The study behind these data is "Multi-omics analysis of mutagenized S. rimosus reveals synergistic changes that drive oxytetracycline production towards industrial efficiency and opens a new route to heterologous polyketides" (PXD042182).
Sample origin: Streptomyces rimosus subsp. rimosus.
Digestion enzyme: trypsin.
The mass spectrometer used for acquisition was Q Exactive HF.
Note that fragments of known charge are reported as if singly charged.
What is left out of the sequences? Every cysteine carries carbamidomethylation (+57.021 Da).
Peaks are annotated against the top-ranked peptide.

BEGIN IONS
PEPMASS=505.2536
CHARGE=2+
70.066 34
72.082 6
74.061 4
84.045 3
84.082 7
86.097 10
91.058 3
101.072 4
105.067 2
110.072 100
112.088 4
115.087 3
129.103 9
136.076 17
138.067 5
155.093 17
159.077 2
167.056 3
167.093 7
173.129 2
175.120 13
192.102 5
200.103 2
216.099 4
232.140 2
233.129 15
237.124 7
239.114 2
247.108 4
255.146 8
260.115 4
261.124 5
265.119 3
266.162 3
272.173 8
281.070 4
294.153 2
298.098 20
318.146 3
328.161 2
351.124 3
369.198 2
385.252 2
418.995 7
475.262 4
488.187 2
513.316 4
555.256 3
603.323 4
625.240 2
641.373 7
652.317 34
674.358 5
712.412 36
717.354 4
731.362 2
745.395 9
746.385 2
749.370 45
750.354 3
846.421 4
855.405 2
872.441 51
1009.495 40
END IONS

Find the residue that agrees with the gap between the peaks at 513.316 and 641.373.
The separation is 128.057, consistent with glutamine (Q) at residue mass 128.059.

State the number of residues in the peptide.
Its length is 8 residues.

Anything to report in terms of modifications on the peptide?
Negative.

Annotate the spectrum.
70.066: Imm-P, 84.045: Imm-Q-17, 86.097: Imm-L/I, 101.072: Imm-Q, 110.072: Imm-H, 112.088: Imm-R-17, 175.120: y1, 200.103: int AQ, 255.146: y2-17, 272.173: y2, 298.098: b2, 328.161: int AQQ, 351.124: b3-18, 513.316: y4, 641.373: y5, 712.412: y6, 872.441: y7

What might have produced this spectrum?
1) HCAQQLPR, probability 0.99